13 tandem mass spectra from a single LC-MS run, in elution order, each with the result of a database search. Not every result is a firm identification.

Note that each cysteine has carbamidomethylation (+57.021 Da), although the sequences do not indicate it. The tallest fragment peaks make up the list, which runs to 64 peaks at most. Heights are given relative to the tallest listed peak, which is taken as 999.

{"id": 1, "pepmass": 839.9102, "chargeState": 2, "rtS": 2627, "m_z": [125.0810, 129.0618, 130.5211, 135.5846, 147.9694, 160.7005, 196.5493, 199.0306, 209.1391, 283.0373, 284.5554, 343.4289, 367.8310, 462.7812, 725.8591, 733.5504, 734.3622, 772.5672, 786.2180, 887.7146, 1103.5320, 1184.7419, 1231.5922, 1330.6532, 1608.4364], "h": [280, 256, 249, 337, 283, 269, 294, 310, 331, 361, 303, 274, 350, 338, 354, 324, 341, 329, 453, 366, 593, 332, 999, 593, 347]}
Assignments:
y(9) 1103.5320
y(10) 1231.5922
y(11) 1330.6532
y(12) 2+ 734.3622
y(12)-NH3 2+ 725.8591
Candidates: {"NPHVQDQVQEELSR": 0.90}
PTMs: none; Chemical formula: C69H111N23O26; Intensity explained: 31%

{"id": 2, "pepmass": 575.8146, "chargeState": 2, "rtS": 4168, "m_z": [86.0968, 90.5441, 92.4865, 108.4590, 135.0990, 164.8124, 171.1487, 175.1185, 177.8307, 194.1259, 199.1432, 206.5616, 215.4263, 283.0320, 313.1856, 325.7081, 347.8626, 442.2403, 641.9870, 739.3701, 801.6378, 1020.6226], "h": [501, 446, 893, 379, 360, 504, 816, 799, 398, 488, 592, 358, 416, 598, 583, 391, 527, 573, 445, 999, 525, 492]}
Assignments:
y(1) 175.1185
y(7) 739.3701
b(2) 199.1432
b(3) 313.1856
a(2) 171.1487
Candidates: {"VVNVSSFVGSR": 0.90}
PTMs: none; Chemical formula: C50H83N15O16; Intensity explained: 31%

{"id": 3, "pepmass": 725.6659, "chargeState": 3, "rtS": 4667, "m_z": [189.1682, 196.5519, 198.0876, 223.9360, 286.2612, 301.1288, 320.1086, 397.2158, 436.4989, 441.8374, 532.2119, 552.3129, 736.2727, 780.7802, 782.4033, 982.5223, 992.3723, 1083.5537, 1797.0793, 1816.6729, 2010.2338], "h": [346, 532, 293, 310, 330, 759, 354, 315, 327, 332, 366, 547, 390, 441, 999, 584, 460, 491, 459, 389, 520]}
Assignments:
y(4) 552.3129
y(6) 782.4033
y(8) 982.5223
b(2) 301.1288
Candidates: {"YHSSQSGDETTSLTEYLTR": 0.90}
PTMs: none; Chemical formula: C91H139N25O37; Intensity explained: 30%

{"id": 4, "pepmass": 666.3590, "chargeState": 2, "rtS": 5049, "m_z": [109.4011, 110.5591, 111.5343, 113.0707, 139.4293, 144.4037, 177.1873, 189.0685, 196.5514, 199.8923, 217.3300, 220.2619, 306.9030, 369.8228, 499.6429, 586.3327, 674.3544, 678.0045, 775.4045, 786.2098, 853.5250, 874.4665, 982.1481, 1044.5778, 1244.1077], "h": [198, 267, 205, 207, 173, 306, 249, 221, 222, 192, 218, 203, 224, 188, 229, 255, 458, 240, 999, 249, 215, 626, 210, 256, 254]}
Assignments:
y(8) 674.3544
y(9) 775.4045
y(10) 874.4665
y(12) 1044.5778
b(2) 189.0685
Candidates: {"GMVGLVTGGASGLGR": 0.90}
PTMs: none; Chemical formula: C55H98N18O18S; Intensity explained: 36%

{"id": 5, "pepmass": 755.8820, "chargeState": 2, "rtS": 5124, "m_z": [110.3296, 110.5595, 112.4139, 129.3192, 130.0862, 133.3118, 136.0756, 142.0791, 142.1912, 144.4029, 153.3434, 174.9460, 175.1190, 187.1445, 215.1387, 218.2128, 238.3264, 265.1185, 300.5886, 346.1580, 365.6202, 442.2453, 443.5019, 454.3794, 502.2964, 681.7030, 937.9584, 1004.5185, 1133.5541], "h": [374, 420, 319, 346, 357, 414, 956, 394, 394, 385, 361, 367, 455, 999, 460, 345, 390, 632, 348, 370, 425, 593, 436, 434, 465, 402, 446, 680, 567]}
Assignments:
y(1) 175.1190
y(4) 502.2964
y(8) 1004.5185
y(9) 1133.5541
b(2) 215.1387
a(2) 187.1445
Y immonium 136.0756
Candidates: {"TLYETQCLVLDR": 0.90}
PTMs: only the fixed ones; Chemical formula: C65H107N17O22S; Intensity explained: 34%

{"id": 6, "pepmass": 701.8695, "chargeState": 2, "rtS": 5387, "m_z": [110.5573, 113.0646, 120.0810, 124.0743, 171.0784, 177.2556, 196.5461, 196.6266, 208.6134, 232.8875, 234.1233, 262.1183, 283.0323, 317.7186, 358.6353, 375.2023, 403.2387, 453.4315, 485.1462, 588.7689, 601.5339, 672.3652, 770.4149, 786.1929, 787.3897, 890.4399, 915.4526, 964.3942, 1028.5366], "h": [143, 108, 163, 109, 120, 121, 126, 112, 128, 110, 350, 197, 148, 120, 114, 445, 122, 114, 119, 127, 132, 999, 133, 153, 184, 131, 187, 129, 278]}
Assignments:
y(6) 672.3652
y(7) 787.3897
y(8) 915.4526
y(9) 1028.5366
b(2) 262.1183
b(3) 375.2023
a(2) 234.1233
F immonium 120.0810
Candidates: {"NFLLQDPETVAR": 0.90}
PTMs: none; Chemical formula: C62H99N17O20; Intensity explained: 52%

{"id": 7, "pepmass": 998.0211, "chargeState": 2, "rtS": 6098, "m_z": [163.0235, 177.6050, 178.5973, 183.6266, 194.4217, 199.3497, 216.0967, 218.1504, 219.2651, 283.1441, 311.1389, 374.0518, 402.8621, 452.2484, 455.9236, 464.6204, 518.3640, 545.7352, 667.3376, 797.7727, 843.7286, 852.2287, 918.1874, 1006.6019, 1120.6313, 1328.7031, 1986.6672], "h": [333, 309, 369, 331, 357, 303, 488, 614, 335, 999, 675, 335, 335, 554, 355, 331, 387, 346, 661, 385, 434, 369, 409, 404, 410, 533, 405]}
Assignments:
y(2) 218.1504
y(4) 452.2484
y(6) 667.3376
y(9) 1006.6019
y(10) 1120.6313
b(2) 311.1389
b(11) 1328.7031
a(2) 283.1441
internal-SQ 216.0967
Candidates: {"YFIEQGHNILLSQSFAK": 0.90}
PTMs: none; Chemical formula: C93H139N23O26; Intensity explained: 45%

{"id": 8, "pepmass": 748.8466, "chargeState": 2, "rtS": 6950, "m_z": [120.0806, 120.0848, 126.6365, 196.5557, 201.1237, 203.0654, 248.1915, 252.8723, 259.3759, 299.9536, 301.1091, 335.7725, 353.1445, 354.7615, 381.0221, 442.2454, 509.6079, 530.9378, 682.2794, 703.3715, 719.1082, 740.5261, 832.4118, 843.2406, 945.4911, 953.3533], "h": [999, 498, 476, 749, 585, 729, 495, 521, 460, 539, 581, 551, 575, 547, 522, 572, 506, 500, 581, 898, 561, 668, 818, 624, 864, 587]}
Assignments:
y(6) 703.3715
y(7) 832.4118
y(8) 945.4911
b(2) 203.0654
F immonium 120.0806
Candidates: {"SDSDFLEQLESAR": 0.90}
PTMs: none; Chemical formula: C62H97N17O26; Intensity explained: 27%

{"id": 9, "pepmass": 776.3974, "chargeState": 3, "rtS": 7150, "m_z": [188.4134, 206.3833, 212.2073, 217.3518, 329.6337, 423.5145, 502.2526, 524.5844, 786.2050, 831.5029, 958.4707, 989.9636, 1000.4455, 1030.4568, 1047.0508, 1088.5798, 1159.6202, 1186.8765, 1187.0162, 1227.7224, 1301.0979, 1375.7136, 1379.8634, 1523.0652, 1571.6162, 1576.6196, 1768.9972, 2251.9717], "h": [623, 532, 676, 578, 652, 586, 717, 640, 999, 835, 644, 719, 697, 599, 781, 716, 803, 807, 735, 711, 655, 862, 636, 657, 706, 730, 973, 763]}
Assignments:
y(10) 1088.5798
y(11) 1159.6202
b(4) 502.2526
b(18)-H2O 2+ 989.9636
Candidates: {"HNHLPAPWSQADGEELLTLAK": 0.60}

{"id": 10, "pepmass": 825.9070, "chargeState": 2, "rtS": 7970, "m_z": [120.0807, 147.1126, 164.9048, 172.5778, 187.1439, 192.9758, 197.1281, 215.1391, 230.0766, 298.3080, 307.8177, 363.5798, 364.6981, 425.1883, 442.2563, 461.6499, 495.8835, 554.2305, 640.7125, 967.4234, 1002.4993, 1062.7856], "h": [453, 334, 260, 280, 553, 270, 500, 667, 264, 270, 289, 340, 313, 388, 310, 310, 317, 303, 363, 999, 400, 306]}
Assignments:
y(1) 147.1126
y(3) 425.1883
y(4) 554.2305
y(8) 967.4234
b(2) 215.1391
b(2)-H2O 197.1281
a(2) 187.1439
internal-ND 230.0766
Candidates: {"LTLEQVNDAIEMM(+15.99)K": 0.55, "LTLEQVNDAIEM(+15.99)MK": 0.35}
The site of the modification is ambiguous.

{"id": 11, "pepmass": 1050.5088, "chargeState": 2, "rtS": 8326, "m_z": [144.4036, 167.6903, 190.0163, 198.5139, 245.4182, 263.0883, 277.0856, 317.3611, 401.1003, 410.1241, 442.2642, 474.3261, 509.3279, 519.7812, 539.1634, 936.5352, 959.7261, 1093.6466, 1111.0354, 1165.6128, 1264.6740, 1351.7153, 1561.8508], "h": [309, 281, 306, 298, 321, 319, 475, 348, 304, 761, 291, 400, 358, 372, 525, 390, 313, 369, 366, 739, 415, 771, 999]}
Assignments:
y(4) 474.3261
y(8) 936.5352
y(10) 1165.6128
y(11) 1264.6740
y(12) 1351.7153
y(14) 1561.8508
b(2) 263.0883
b(3) 410.1241
b(4) 539.1634
internal-M(+15.99)E 277.0856
Candidates: {"MMM(+15.99)EPLSVNDSEVFTIIK": 0.85}
PTMs: oxidation on M3; Chemical formula: C91H150N20O30S3; Intensity explained: 58%

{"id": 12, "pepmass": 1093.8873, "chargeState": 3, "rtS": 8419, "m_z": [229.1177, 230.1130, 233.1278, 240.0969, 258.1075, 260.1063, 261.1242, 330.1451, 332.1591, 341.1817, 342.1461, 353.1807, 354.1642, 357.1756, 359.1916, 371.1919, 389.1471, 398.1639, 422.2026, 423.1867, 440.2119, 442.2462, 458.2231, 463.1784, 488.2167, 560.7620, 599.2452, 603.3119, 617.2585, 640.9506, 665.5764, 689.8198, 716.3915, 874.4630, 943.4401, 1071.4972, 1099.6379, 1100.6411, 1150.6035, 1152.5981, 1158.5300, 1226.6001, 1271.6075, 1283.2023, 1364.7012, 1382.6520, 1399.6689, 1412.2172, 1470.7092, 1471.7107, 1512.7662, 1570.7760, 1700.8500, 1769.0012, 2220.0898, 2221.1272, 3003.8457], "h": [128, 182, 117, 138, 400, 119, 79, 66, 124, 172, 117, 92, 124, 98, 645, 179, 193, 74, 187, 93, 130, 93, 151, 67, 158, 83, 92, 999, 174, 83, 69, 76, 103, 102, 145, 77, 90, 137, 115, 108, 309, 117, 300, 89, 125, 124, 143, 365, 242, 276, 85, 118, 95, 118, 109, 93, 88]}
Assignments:
y(3) 359.1916
y(5) 603.3119
y(6) 716.3915
y(8) 874.4630
y(10) 1150.6035
b(2) 258.1075
b(3) 371.1919
b(4) 458.2231
y(3)-H2O 341.1817
b(2)-H2O 240.0969
b(3)-H2O 353.1807
b(3)-NH3 354.1642
b(4)-H2O 440.2119
b(12)-H2O 1226.6001
a(2) 230.1130
internal-PYA 332.1591
internal-ASTP 357.1756
internal-YAST 423.1867
Candidates: {"QELSPYASTPVAASQNKLEDLYSAIPFPDK": 0.90}
PTMs: none; Chemical formula: C148H227N35O49; Intensity explained: 43%
Another precursor seems to contribute: EVMQEVAQLSQFDEELYK [z=2] - b(2) 229.1177, b(4) 488.2167, b(5) 617.2585, y(7) 943.4401, y(8) 1071.4972, y(9) 1158.5300, y(10) 1271.6075, y(11) 1399.6689, y(12) 1470.7092

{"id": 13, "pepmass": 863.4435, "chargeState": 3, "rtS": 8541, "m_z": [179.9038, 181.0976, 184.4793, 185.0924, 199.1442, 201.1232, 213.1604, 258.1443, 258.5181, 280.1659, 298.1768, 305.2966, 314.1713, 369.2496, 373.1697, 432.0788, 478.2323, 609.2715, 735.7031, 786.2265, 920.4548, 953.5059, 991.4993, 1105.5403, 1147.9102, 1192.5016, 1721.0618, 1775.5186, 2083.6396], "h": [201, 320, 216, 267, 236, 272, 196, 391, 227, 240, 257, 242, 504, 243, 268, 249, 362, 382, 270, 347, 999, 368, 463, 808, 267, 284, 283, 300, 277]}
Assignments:
y(4) 478.2323
y(5) 609.2715
y(8) 920.4548
y(9) 991.4993
y(10) 1105.5403
b(2) 199.1442
b(3) 314.1713
y(2)-H2O 258.1443
internal-PS 185.0924
internal-SI 201.1232
internal-IV 213.1604
internal-PSI-H2O 280.1659
internal-PSI 298.1768
internal-VDAS 373.1697
Candidates: {"VVDASIMPSIVSGNLNAPTIMMAEK": 0.90}
PTMs: none; Chemical formula: C111H190N28O36S3; Intensity explained: 58%

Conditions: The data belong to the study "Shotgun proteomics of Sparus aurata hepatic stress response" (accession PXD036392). The sample analysed here came from Sparus aurata. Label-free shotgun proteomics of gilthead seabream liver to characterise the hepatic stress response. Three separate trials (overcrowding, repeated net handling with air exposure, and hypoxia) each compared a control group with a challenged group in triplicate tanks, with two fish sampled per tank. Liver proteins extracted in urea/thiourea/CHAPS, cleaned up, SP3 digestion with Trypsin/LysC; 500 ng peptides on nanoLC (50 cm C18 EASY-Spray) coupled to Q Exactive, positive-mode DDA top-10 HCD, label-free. Sample details: material: liver; trial: hypoxia; time: 48 h. Cleavage enzyme: trypsin. Data were collected on Q Exactive.